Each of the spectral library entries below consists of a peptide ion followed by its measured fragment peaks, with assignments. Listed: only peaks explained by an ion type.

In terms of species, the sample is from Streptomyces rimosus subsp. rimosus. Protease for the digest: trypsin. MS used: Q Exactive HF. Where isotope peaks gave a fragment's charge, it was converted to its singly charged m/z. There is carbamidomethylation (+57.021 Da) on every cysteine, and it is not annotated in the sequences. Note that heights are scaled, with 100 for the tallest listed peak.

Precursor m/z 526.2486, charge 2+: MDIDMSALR
86.097 -> 100 immonium L/I, 88.040 -> 4 immonium D, 104.054 -> 51 immonium M
112.087 -> 4 immonium R-NH3, 157.134 -> 6 internal AL-CO, 158.093 -> 3 y1-NH3
159.077 -> 2 internal SA, 175.119 -> 29 y1, 185.129 -> 6 internal AL
201.124 -> 12 internal DI-CO, 219.080 -> 16 a2, 229.118 -> 7 internal DI
247.075 -> 36 b2, 271.177 -> 3 y2-NH3, 288.203 -> 3 y2
344.148 -> 3 internal DID, 446.273 -> 17 y4, 475.186 -> 2 b4
577.314 -> 39 y5, 692.340 -> 57 y6, 805.426 -> 31 y7
920.454 -> 30 y8
Reliability: 0.99